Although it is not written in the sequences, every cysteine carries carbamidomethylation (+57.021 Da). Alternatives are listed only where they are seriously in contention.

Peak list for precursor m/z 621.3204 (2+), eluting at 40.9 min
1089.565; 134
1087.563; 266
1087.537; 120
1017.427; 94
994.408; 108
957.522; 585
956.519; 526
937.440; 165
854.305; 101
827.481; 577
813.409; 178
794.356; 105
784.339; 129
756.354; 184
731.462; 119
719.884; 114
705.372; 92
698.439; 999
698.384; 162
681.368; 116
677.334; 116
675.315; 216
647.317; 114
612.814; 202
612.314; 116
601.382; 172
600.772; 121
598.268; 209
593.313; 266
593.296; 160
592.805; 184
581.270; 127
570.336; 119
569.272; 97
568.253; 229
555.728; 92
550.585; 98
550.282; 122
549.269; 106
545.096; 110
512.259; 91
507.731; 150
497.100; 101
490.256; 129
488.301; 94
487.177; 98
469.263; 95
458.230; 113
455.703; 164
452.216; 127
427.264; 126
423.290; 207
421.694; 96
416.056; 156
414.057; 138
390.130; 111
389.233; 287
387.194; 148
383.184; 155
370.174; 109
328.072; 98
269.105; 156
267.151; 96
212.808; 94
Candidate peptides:
1) GPMEEPLVIEK	99%
Elemental formula: C55H92N12O18S
Theoretical neutral mass: 1240.6373 Da
Precursor mass error: -8.9 ppm
Order taken from the database: I9-K11
Fragment annotation: 698.439: y6, 957.522: y8 M+1, 827.481: y7, 956.519: y8, 389.233: y3, 1087.563: y9, 423.290: int(PLVI), 612.814: precursor-17^2, 592.805: y10^2, 601.382: y5, 612.314: precursor-18^2, 390.130: int(MEE), 487.177: int(PMEE), 488.301: y4

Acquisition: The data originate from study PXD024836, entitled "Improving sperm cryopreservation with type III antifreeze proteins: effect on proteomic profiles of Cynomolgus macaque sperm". Sample conditions: organism: Macaca fascicularis; material: sperm. Proteolysis was carried out with trypsin. Instrument for these spectra: timsTOF Pro.